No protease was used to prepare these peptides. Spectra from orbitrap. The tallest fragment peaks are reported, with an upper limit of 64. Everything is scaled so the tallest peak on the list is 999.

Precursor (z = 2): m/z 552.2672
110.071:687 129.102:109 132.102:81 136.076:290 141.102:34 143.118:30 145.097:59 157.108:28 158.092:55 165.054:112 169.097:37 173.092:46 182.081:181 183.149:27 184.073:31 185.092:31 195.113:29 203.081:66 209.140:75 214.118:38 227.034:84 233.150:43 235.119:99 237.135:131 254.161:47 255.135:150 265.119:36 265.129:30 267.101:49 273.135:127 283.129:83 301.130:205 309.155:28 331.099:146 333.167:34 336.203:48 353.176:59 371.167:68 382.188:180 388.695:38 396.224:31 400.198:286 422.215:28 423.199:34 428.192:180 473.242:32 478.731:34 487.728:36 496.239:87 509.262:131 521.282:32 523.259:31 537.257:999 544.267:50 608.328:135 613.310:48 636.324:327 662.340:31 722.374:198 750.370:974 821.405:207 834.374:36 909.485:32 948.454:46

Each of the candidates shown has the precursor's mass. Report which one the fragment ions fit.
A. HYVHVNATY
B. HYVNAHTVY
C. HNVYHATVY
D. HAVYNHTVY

Select A (HYVHVNATY).

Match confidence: 99%
Marked peaks:
537.257 → b4
750.370 → b6
110.071 → imm H
636.324 → b5
136.076 → imm Y
400.198 → b3
821.405 → b7
301.130 → b2
722.374 → a6
182.081 → y1
382.188 → b3-H2O
608.328 → a5
509.262 → a4
237.135 → VH internal
273.135 → a2
283.129 → y2
209.140 → VH-CO internal
145.097 → AT-CO internal
336.203 → VHV internal
173.092 → AT internal
948.454 → y8-H2O
214.118 → VN internal
265.119 → y2-H2O
422.215 → HVNA internal